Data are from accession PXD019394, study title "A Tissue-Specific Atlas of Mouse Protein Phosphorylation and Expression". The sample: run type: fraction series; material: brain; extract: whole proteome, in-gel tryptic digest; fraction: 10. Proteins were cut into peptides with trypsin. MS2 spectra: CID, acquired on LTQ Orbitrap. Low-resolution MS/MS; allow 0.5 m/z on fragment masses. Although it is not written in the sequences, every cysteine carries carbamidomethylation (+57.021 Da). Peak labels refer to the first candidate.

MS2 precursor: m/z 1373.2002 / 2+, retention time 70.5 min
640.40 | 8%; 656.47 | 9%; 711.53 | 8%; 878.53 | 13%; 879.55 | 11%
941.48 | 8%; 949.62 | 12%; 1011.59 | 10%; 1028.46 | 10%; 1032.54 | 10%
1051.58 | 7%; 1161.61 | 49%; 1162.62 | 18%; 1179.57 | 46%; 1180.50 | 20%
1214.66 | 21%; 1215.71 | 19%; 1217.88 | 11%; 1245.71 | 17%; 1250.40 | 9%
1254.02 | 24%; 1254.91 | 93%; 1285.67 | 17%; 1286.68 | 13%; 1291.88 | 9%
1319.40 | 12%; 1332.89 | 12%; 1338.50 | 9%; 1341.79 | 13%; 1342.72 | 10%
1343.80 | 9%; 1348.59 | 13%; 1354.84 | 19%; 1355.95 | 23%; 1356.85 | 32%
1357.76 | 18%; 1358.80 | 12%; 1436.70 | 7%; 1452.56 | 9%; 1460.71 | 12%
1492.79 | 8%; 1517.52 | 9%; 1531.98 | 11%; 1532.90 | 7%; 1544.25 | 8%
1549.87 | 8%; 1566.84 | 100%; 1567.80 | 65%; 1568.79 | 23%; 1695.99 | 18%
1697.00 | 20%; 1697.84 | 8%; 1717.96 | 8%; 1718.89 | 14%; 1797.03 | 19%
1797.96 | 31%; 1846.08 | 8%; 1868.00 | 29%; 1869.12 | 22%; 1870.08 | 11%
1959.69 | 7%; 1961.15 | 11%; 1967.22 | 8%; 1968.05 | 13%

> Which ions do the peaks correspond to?
y10 at 1028.46; y11 at 1214.66; y12 at 1285.67; y13 at 1356.85; y15 at 1566.84; y16 at 1695.99; y17 at 1797.03; y18 at 1868.00; y19 at 1967.22; b7 at 878.53; b8 at 949.62; b10 at 1179.57; b13 at 1460.71; b15 at 1717.96; b16 at 1846.08; y10-NH3 at 1011.59; y15-NH3 at 1549.87; b9-H2O at 1032.54; b10-H2O at 1161.61; b10 isotope at 1180.50; y11 isotope at 1215.71; y12 isotope at 1286.68; y13 isotope at 1357.76; y15 isotope at 1567.80; y16 isotope at 1697.00; y18 isotope at 1869.12

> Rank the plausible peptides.
1. THPEWQVATEPIAAWQNIQAAGAQK	0.90

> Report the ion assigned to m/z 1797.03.
m/z: 1797.03 | Ion: y17 | Description: the last 17 residues (TEPIAAWQNIQAAGAQK), charge 1+

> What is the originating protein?
Deoxyguanosine kinase 3 (Dguok, Q91XI5), residues 61 to 85.